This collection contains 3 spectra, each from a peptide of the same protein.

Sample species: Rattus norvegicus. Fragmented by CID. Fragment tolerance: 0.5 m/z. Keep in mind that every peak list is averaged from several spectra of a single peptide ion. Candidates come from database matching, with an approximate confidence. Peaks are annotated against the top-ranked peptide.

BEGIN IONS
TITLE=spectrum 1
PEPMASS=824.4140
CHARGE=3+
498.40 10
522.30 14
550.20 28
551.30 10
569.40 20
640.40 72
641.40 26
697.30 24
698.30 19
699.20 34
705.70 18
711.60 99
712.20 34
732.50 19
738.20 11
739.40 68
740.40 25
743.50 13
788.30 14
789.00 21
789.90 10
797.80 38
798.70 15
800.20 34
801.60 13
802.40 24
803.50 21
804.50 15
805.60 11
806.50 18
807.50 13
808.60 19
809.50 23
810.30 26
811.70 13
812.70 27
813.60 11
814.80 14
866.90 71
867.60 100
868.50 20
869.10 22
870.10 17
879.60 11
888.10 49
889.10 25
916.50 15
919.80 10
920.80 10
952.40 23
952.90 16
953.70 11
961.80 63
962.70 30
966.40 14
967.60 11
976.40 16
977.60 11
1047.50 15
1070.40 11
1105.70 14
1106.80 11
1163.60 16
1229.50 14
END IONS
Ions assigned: 498.40 -> y4, 550.20 -> b5, 551.30 -> b5 M+1, 569.40 -> y5, 640.40 -> y6, 641.40 -> y6 M+1, 697.30 -> b6, 711.60 -> y19³⁺, 739.40 -> y7, 740.40 -> y7 M+1, 743.50 -> y13²⁺, 810.30 -> b14²⁺, 866.90 -> b15²⁺, 888.10 -> y16²⁺, 916.50 -> b16²⁺, 961.80 -> y17²⁺, 966.40 -> y9, 967.60 -> y9 M+1, 1105.70 -> b20²⁺, 1229.50 -> b11
Match: E(pyro)IDPIFGTMKDFENLVAAVHDK
Conf.: 0.99

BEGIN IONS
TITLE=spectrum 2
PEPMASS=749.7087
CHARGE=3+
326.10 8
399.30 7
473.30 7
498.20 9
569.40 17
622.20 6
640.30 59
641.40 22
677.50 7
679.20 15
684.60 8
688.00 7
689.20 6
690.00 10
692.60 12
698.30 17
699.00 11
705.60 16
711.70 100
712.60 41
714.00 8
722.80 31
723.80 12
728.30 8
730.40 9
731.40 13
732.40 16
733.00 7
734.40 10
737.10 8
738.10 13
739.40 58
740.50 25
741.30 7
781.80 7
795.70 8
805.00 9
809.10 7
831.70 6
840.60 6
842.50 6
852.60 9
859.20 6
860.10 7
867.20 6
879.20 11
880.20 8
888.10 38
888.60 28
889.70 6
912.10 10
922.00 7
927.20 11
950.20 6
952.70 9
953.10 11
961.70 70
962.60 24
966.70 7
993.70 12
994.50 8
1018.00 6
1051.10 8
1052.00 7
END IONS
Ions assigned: 326.10 -> b3, 399.30 -> y3, 473.30 -> b4, 498.20 -> y4, 569.40 -> y5, 640.30 -> y6, 679.20 -> y12²⁺ or y18³⁺, 698.30 -> b12²⁺, 711.70 -> y19³⁺, 734.40 -> y13-H2O²⁺ or a7, 739.40 -> y7, 740.50 -> y7 M+1, 809.10 -> y14²⁺, 852.60 -> y8, 888.10 -> y16²⁺, 952.70 -> y17-H2O²⁺, 961.70 -> y17²⁺, 966.70 -> y9, 993.70 -> b18²⁺, 1018.00 -> y18²⁺, 1051.10 -> b19²⁺
Match: DPIFGTMKDFENLVAAVHDK
Conf.: 0.99

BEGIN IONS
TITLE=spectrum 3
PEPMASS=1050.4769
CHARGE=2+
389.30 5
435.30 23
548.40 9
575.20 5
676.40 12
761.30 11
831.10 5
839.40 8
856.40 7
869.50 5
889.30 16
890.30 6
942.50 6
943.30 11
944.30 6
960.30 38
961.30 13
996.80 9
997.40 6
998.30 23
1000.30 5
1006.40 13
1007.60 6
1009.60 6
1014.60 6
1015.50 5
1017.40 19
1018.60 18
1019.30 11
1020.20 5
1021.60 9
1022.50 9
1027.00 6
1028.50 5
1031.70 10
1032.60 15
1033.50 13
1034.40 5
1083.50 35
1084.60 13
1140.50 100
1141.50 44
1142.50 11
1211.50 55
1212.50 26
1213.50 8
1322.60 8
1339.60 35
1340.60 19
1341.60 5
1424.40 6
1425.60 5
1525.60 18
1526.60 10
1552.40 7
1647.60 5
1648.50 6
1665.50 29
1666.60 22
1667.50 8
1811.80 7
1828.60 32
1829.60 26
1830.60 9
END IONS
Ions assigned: 435.30 -> y3, 548.40 -> y4, 575.20 -> b4, 676.40 -> y5, 761.30 -> b5, 839.40 -> y6, 856.40 -> y13²⁺, 889.30 -> b6, 890.30 -> b6 M+1, 943.30 -> b7-NH3, 944.30 -> b7-NH3 M+1, 960.30 -> b7, 961.30 -> b7 M+1, 1000.30 -> b8-NH3, 1017.40 -> b8, 1083.50 -> y8, 1084.60 -> y8 M+1, 1140.50 -> y9, 1141.50 -> y9 M+1, 1211.50 -> y10, 1212.50 -> y10 M+1, 1322.60 -> y11-NH3, 1339.60 -> y11, 1340.60 -> y11 M+1, 1424.40 -> b11, 1425.60 -> b11 M+1, 1525.60 -> y12, 1526.60 -> y12 M+1, 1647.60 -> b13-H2O, 1648.50 -> b13-NH3, 1811.80 -> b14-NH3, 1828.60 -> b14, 1829.60 -> b14 M+1
Match: C(cam)LDWWQAGPM(ox)YQIYPR
Conf.: 0.99

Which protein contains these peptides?
Amino acid transporter heavy chain SLC3A1 (Slc3a1, Q64319).

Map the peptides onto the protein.
CLDWWQAGPMYQIYPR (111-126), EIDPIFGTMKDFENLVAAVHDK (179-200), DPIFGTMKDFENLVAAVHDK (181-200).

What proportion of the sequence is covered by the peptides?
6% of the protein: 38 of 683 residues.